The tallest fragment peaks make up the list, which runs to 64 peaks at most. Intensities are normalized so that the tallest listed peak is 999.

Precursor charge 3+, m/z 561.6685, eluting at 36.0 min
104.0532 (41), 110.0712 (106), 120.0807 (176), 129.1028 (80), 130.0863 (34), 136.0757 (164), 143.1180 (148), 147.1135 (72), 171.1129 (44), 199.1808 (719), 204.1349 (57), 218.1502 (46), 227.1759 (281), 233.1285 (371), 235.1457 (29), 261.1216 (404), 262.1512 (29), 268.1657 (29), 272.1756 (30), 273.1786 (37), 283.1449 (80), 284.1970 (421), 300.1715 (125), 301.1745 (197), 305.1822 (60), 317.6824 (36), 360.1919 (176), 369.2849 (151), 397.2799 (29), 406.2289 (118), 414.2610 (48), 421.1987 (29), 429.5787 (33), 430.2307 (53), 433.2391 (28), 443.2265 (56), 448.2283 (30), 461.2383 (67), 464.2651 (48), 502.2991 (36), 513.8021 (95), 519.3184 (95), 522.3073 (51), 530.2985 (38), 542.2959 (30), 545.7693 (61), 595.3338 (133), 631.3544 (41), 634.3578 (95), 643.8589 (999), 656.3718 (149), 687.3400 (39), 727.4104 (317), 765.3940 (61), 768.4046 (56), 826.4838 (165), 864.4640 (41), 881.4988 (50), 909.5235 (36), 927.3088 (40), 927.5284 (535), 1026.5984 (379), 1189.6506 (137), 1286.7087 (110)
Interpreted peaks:
147.1135  y1 +K
204.1349  y2 +G
305.1822  y3 +T
406.2289  y4 +T
519.3184  y5 +I
656.3718  y6 +H
727.4104  y7 +A
826.4838  y8 +V
927.5284  y9 +T
464.2651  y9++
1026.5984  y10 +V
513.8021  y10++
1189.6506  y11 +Y
595.3338  y11++
1286.7087  y12 +P
643.8589  y12++
227.1759  b2 +LI
284.1970  b3 +G
397.2799  b4 +I
129.1028  y1-H2O
130.0863  y1-NH3
909.5235  y9-H2O
199.1808  a2
369.2849  a4
143.1180  int(IG-CO)
171.1129  int(IG)
233.1285  int(PY-CO)
261.1216  int(PY)
268.1657  int(GIP)
360.1919  int(PYV)
461.2383  int(PYVT)
110.0712  imm(H)
136.0757  imm(Y)
Assignment: LIGIPYVTVAHITTGK, 0.99
Elemental formula: C79H131N19O21
Calculated monoisotopic mass: 1681.9767 Da
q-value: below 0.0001
Organism: Cellulophaga lytica
Precursor neutral mass: 1681.984 Da
Order taken from the database: none

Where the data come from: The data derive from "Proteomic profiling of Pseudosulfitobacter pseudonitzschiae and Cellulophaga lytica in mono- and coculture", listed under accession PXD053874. The study covers Cellulophaga lytica and Pseudosulfitobacter pseudonitzschiae. Experimental condition: material: cells from agar colonies; medium: RMAR agar (1.2% agar). Peptides were produced with trypsin as the protease. Fragmentation by HCD; spectra measured on Orbitrap Exploris 480.